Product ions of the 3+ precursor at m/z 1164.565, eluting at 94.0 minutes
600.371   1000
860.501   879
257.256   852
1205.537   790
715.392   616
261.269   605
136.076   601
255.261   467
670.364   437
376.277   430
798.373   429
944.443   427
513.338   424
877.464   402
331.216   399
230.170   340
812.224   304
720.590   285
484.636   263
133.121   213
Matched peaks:
mz,ion
376.277,y1
513.338,y2
600.371,y3
877.464,y5
331.216,b1
944.443,b7
1205.537,b9
136.076,imm(Y)
230.170,intact tag
Candidates, best first: {"(+229.16)-TPQN(+0.98)SADC(+57.02)TYNLSSTLTLTSTQYNSHK(+229.16)": "favoured, 65%", "(+229.16)-TPQ(+0.98)NSADC(+57.02)TYNLSSTLTLTSTQYNSHK(+229.16)": "outside chance, 15%", "(+229.16)-TPQNSADC(+57.02)TYNLSSTLTLTSTQYN(+0.98)SHK(+229.16)": "outside chance, 5%"}
Precursor neutral mass: 3490.673 Da

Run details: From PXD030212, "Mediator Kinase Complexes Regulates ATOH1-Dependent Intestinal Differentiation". The sample under study is from Mus musculus. Cleaved with trypsin. What were the spectra measured on? Orbitrap Exploris 480.